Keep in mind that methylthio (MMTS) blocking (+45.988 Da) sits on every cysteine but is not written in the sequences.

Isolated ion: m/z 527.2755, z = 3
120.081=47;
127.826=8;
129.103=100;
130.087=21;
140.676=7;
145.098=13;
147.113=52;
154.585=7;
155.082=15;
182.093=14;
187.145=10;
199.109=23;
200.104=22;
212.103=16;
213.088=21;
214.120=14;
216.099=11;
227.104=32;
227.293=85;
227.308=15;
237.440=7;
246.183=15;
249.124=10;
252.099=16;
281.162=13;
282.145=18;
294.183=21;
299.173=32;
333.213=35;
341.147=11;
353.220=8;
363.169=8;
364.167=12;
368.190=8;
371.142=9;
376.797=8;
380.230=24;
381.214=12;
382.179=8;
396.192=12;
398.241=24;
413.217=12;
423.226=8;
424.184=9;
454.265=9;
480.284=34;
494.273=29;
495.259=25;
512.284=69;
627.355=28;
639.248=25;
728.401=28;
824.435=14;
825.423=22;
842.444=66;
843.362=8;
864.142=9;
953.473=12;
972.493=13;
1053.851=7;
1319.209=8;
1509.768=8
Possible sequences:
1) QAVVNPENTFFSVK [99%]
Elemental formula: C72H110N18O22
Error: +0.3 ppm
Share of listed intensity explained: 72%
Backbone bonds with an ion: 11 of 13
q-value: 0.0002
Observed mass: 1578.805 Da
Peak assignments:
m/z 147.113: y1+
m/z 246.183: y2+
m/z 333.213: y3+
m/z 480.284: y4+
m/z 627.355: y5+
m/z 728.401: y6+
m/z 842.444: y7+
m/z 200.104: b2+
m/z 299.173: b3+
m/z 398.241: b4+
m/z 512.284: b5+
m/z 953.473: b9+
m/z 129.103: y1-H2O+
m/z 130.087: y1-NH3+
m/z 824.435: y7-H2O+
m/z 825.423: y7-NH3+
m/z 413.217: y7-NH3++
m/z 182.093: b2-H2O+
m/z 281.162: b3-H2O+
m/z 282.145: b3-NH3+
m/z 380.230: b4-H2O+
m/z 381.214: b4-NH3+
m/z 494.273: b5-H2O+
m/z 495.259: b5-NH3+
m/z 199.109: int. PE-CO
m/z 212.103: int. NP
m/z 214.120: int. VN
m/z 216.099: int. NT
m/z 227.104: int. PE
m/z 249.124: int. TF
m/z 341.147: int. NPE
m/z 363.169: int. NTF
m/z 364.167: int. FFS-H2O
m/z 382.179: int. FFS
m/z 396.192: int. TFF
m/z 120.081: imm. F

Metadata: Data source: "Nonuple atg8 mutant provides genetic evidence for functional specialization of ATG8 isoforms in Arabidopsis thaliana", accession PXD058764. The biological material was derived from Arabidopsis thaliana. Recorded for this sample: strain: Col-0; material: seedlings, 7-day-old; extract: streptavidin pull-down of biotinylated proteins, on-bead trypsin digest. Digested with trypsin. Mass spectrometer: Orbitrap Exploris 480. Fragmentation method: HCD.